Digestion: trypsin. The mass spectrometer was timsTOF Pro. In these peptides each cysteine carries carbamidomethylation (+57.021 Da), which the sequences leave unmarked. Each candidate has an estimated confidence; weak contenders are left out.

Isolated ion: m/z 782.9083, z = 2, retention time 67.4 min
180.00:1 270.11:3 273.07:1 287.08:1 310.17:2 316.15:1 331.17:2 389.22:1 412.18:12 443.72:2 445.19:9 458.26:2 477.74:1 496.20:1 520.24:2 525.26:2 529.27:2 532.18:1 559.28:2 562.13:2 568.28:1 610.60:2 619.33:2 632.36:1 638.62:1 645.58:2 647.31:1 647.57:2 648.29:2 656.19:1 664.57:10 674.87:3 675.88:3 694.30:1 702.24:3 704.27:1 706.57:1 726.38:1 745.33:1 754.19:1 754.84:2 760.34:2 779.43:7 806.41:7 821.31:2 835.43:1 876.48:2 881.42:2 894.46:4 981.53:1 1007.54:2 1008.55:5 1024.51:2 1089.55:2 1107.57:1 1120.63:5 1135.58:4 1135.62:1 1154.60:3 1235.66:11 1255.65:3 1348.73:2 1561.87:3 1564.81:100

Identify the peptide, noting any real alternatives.
SEIDLLDIRAEYK
Confidence: 0.99

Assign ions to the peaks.
310.17: y2, 779.43: y6, 894.46: y7, 1007.54: y8, 1120.63: y9, 1235.66: y10, 1348.73: y11, 674.87: y11 2+, 445.19: b4, 1255.65: b11, 619.33: b11-H2O 2+, 1564.81: parent